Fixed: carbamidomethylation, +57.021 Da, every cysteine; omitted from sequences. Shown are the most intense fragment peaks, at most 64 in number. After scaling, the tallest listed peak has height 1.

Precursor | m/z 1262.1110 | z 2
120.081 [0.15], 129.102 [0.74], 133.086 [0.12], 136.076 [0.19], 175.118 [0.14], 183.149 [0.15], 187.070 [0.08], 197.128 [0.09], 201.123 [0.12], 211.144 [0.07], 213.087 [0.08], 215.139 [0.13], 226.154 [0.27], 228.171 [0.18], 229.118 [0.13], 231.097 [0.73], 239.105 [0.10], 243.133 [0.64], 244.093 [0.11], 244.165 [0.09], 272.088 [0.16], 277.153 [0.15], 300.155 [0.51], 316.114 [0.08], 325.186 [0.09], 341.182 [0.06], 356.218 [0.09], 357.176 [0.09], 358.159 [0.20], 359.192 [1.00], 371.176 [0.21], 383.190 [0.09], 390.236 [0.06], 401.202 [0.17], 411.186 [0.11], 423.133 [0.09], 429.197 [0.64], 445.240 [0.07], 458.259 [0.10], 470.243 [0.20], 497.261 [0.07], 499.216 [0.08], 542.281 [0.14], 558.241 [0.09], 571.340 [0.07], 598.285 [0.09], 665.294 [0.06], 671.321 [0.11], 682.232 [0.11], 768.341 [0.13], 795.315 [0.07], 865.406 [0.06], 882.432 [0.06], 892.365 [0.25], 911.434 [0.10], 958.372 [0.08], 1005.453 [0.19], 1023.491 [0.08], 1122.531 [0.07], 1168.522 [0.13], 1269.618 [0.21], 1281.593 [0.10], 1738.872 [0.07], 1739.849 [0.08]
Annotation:
- imm. F, 120.08
- imm. Y, 136.08
- int PI-CO, 183.15
- b2, 187.07
- int DL-CO, 201.12
- int PI, 211.14
- y2-H2O, 213.09
- int LE-CO, 215.14
- int KP, 226.15
- int VK, 228.17
- int DL, 229.12
- y2, 231.10
- int LE, 243.13
- int EN, 244.09
- int LY, 277.15
- b3, 300.16
- int NPI, 325.19
- y3-H2O, 341.18
- int LEI, 356.22
- int IEN, 357.18
- int DLE, 358.16
- y3, 359.19
- int PIC, 371.18
- int LYL, 390.24
- a4, 401.20
- b4-H2O, 411.19
- int FCD, 423.13
- b4, 429.20
- y4, 458.26
- int PICV, 470.24
- b5, 542.28
- y5, 571.34
- b6, 671.32
- b7-NH3, 768.34
- y9, 1122.53
- y10, 1269.62
- y14, 1738.87
Plausible peptides:
1. ADLEIENPICVFCDLYLVKPD	99%
Mods: only the fixed ones
Chemical formula: C113H175N25O36S2
Monoisotopic mass: 2522.2073 Da
Precursor mass error: +0.1 ppm
Bond coverage: 12 of 20
Measured neutral mass: 2522.207 Da

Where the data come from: Species in the dataset: Spodoptera frugiperda and Trichoplusia ni. Sample details: strain: Sf21; material: cells; extract: tryptic peptides, high pH reversed-phase prefractionated; method: MaxQuant Andromeda peak list, HCD FTMS. The proteins underwent trypsin digestion. The peak lists were processed by MaxQuant, which moves fragments of known charge to their 1+ m/z.